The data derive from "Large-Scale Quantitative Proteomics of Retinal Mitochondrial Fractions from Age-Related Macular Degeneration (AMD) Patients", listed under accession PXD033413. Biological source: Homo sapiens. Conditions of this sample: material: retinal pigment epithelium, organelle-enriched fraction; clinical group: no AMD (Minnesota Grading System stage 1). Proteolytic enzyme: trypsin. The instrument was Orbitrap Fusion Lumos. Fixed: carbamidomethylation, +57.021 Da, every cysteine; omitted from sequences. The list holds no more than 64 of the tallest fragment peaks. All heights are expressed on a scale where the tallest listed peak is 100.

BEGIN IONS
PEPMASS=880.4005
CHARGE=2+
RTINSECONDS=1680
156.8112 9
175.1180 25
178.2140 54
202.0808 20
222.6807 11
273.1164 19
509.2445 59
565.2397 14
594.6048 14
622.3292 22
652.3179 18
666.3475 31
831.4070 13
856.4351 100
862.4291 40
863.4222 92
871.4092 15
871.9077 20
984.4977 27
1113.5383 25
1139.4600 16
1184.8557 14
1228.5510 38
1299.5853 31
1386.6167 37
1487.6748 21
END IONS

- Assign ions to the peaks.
  175.1180 (y1); 202.0808 (b2); 273.1164 (b3); 509.2445 (y4); 622.3292 (y5); 856.4351 (y7); 871.4092 (precursor-H2O 2+); 871.9077 (precursor-H2O 2+ 13C); 984.4977 (y8); 1113.5383 (y9); 1228.5510 (y10); 1299.5853 (y11); 1386.6167 (y12); 1487.6748 (y13)

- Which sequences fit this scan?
    NSATSADEQPHIGNYR	almost certain